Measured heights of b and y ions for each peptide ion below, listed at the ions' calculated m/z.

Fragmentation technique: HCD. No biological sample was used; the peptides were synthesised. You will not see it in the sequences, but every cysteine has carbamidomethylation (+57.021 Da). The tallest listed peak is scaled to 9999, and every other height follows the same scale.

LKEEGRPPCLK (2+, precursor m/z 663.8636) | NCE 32
	[1213.636,200] (y10)
	[1180.614,500] (b10)
	[1085.541,9999] (y9)
	[1067.530,1700] (b9)
	[956.498,3200] (y8)
	[827.456,2300] (y7)
	[770.434,200] (y6)
	[713.394,2099] (b6)
	[614.333,2400] (y5)
	[607.322,5800] (y10²⁺)
	[590.811,1500] (b10²⁺)
	[543.274,1899] (y9²⁺)
	[534.269,1500] (b9²⁺)
	[517.280,300] (y4)
	[500.271,400] (b4)
	[478.753,200] (y8²⁺)
	[420.228,200] (y3)
	[371.229,1200] (b3)
	[260.197,500] (y2)
	[242.186,2400] (b2)
	[147.113,900] (y1)

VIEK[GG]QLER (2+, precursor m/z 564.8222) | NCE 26
	[1029.569,600] (y7)
	[954.525,400] (b7)
	[916.485,9999] (y6)
	[825.483,400] (b6)
	[787.442,2900] (y5)
	[712.399,400] (b5)
	[584.340,400] (b4)
	[545.304,1800] (y4)
	[515.288,2600] (y7²⁺)
	[458.746,2400] (y6²⁺)
	[417.246,1000] (y3)
	[394.225,500] (y5²⁺)
	[342.202,500] (b3)
	[304.162,1200] (y2)
	[213.160,3100] (b2)
	[175.119,1500] (y1)

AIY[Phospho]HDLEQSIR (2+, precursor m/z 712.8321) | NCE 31
	[1240.536,2099] (y9)
	[997.506,4499] (y8)
	[922.371,1200] (b7)
	[860.447,5800] (y7)
	[745.420,3200] (y6)
	[680.244,1800] (b5)
	[677.314,1500] (y10²⁺)
	[632.336,1899] (y5)
	[620.772,9999] (y9²⁺)
	[565.217,500] (b4)
	[503.294,1700] (y4)
	[499.257,3401] (y8²⁺)
	[428.158,2900] (b3)
	[375.235,900] (y3)
	[288.203,500] (y2)
	[185.128,1899] (b2)
	[175.119,3000] (y1)

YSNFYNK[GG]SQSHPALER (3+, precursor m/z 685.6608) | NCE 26
	[1031.458,200] (b7)
	[1024.517,800] (y9)
	[946.456,2600] (y15²⁺)
	[940.932,200] (b15²⁺)
	[937.485,500] (y8)
	[902.940,4399] (y14²⁺)
	[876.410,100] (b14²⁺)
	[845.918,5097] (y13²⁺)
	[809.426,800] (y7)
	[789.320,200] (b6)
	[772.384,9999] (y12²⁺)
	[735.823,500] (b11²⁺)
	[722.394,600] (y6)
	[690.853,5800] (y11²⁺)
	[675.277,300] (b5)
	[633.831,1899] (y10²⁺)
	[585.336,4599] (y5)
	[512.762,1700] (y9²⁺)
	[512.214,1000] (b4)
	[488.283,200] (y4)
	[469.246,200] (y8²⁺)
	[417.246,200] (y3)
	[405.217,200] (y7²⁺)
	[365.146,1500] (b3)
	[361.701,300] (y6²⁺)
	[304.162,200] (y2)
	[293.171,300] (y5²⁺)
	[251.103,1700] (b2)
	[175.119,500] (y1)